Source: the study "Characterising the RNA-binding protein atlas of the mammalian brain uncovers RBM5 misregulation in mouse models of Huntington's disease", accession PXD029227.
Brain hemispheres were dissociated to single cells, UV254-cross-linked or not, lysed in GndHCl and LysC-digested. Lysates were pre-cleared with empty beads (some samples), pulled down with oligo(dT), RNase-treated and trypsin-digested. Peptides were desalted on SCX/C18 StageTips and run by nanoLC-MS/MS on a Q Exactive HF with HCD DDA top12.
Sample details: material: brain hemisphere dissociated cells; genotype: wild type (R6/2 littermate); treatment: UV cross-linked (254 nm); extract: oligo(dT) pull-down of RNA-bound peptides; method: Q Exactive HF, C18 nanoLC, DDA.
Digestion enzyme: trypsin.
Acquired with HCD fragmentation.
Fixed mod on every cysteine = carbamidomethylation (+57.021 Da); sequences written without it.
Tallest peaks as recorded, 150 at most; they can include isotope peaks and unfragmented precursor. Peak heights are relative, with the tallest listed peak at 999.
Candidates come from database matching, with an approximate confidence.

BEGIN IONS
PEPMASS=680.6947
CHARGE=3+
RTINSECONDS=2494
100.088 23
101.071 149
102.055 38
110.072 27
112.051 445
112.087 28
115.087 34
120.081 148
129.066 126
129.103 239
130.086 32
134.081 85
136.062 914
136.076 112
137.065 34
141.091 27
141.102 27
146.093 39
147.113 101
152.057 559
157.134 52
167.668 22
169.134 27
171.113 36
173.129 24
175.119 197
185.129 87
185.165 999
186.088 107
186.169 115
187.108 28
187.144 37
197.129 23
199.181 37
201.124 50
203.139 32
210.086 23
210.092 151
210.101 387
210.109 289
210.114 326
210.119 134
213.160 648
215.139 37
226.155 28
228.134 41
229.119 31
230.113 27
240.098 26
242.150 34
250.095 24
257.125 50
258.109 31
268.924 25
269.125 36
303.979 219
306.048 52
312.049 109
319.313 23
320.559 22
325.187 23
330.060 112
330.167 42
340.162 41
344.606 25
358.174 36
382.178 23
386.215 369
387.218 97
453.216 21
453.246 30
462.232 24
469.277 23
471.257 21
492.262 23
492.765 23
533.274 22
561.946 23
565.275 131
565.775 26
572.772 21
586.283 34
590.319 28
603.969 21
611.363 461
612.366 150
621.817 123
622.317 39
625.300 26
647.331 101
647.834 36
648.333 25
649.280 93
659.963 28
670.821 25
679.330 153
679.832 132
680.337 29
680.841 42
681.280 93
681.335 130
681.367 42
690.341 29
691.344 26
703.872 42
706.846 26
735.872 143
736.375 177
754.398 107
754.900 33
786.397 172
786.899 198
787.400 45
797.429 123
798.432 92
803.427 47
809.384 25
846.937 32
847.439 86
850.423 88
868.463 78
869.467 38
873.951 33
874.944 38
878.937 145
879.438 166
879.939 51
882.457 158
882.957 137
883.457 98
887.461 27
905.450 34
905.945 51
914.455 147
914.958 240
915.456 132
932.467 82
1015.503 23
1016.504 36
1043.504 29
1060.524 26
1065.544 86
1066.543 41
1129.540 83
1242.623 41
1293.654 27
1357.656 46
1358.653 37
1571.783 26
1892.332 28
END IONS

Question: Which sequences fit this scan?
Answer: VLAGQTLDINM[Oxidation]AGEPKPNR
Match probability: 99%

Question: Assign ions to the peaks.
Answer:
* 175.119 = y(1)
* 386.215 = y(3)
* 611.363 = y(5)
* 797.429 = y(7)
* 868.463 = y(8)
* 1015.503 = y(9)
* 1129.540 = y(10)
* 565.275 = y(10) 2+
* 1242.623 = y(11)
* 621.817 = y(11) 2+
* 1357.656 = y(12)
* 735.872 = y(13) 2+
* 1571.783 = y(14)
* 786.397 = y(14) 2+
* 850.423 = y(15) 2+
* 878.937 = y(16) 2+
* 914.455 = y(17) 2+
* 213.160 = b(2)
* 469.277 = b(5)
* 1065.544 = y(10)-CH4SO
* 533.274 = y(10)-CH4SO 2+
* 1293.654 = y(12)-CH4SO
* 670.821 = y(12)-NH3 2+
* 703.872 = y(13)-CH4SO 2+
* 754.398 = y(14)-CH4SO 2+
* 846.937 = y(16)-CH4SO 2+
* 882.457 = y(17)-CH4SO 2+
* 905.450 = y(17)-H2O 2+
* 905.945 = y(17)-NH3 2+
* 185.165 = a(2)
* 240.098 = internal-AGE-H2O
* 242.150 = internal-LAG
* 257.125 = internal-AGQ
* 258.109 = internal-AGE
* 330.167 = internal-TLD
* 358.174 = internal-AGQT
* 101.071 = immonium Q
* 102.055 = immonium E
* 112.087 = immonium R-NH3
* 186.169 = a(2) isotope
* 387.218 = y(3) isotope
* 565.775 = y(10) 2+ isotope
* 612.366 = y(5) isotope
* 622.317 = y(11) 2+ isotope
* 736.375 = y(13) 2+ isotope
* 754.900 = y(14)-CH4SO 2+ isotope
* 786.899 = y(14) 2+ isotope
* 787.400 = y(14) 2+ 2nd isotope
* 798.432 = y(7) isotope
* 869.467 = y(8) isotope
* 879.438 = y(16) 2+ isotope
* 879.939 = y(16) 2+ 2nd isotope
* 882.957 = y(17)-CH4SO 2+ isotope
* 883.457 = y(17)-CH4SO 2+ 2nd isotope
* 914.958 = y(17) 2+ isotope
* 915.456 = y(17) 2+ 2nd isotope
* 1066.543 = y(10)-CH4SO isotope
* 1358.653 = y(12) isotope

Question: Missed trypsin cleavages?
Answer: No, none.